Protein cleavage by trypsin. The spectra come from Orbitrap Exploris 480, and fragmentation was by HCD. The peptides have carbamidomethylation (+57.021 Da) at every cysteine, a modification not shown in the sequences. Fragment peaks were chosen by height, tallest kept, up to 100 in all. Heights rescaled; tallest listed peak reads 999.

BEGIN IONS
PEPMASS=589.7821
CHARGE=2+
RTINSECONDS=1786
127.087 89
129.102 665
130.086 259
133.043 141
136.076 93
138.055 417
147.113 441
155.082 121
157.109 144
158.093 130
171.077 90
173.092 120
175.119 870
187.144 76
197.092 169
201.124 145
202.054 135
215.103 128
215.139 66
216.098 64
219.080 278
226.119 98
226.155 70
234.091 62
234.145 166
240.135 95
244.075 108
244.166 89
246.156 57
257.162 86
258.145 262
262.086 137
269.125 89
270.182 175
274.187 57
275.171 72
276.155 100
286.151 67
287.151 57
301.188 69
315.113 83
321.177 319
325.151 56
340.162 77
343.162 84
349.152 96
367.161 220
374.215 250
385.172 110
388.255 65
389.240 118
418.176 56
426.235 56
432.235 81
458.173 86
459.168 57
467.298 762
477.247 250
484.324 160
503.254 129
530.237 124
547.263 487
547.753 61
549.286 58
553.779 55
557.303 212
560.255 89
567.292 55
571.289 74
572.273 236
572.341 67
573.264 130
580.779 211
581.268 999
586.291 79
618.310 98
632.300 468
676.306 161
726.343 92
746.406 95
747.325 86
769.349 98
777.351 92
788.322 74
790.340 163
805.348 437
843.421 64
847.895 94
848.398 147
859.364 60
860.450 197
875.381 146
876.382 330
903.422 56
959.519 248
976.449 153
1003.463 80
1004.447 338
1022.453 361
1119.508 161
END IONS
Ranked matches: {"RFQDEEAQR": "confident, 99%"}
Modified residues: none
Molecular formula: C48H75N17O18
Cleavages seen: 8 of 8
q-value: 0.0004
Ions assigned: 157.11 = y1-H2O; 158.09 = y1-NH3; 175.12 = y1; 286.15 = y2-NH3; 287.15 = b2-NH3; 374.22 = y3; 432.24 = b3; 503.25 = y4; 530.24 = b4-NH3; 547.26 = b4; 580.78 = precursor-H2O++; 581.27 = precursor-NH3++; 632.30 = y5; 676.31 = b5; 747.33 = y6; 777.35 = a6; 788.32 = b6-NH3; 805.35 = b6; 859.36 = b7-NH3; 875.38 = y7; 876.38 = b7; 976.45 = a8; 1004.45 = b8; 1022.45 = y8